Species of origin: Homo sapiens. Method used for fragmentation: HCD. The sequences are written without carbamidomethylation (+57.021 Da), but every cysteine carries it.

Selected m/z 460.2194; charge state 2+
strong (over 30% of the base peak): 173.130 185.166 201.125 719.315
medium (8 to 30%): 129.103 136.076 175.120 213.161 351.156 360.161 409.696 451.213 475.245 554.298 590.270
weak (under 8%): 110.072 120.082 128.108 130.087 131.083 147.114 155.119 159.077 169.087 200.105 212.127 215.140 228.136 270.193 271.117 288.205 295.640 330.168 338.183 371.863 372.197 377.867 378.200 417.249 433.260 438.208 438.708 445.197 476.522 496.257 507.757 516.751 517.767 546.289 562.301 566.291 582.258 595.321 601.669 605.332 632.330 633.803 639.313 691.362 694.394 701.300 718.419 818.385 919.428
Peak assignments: a2 (173.130) | y5 (719.315) | b2 (201.125) | y3 (475.245) | y4 (590.270) | p-H2O++ (451.213) | y6++ (409.696) | y5++ (360.161) | y5-H2O++ (351.156) | y1 (175.120) | immonium Y (136.076) | y5-H2O (701.300) | y2 (338.183) | y6 (818.385) | immonium H (110.072) | b3 (330.168) | p (919.428) | y4++ (295.640) | b4 (445.197) | b5 (582.258)
Likeliest peptide: TVEDHYR (99%)
Modifications: none
Elemental formula: C39H58N12O14
Error: +5.1 ppm
Backbone bonds with an ion: 6 of 6
From protein: Transketolase-like protein 2 (TKTL2, Q9H0I9)
Protein positions: 562-568
Protein's organism: Homo sapiens
Measured neutral mass: 918.424 Da
Order not shown by the fragments: none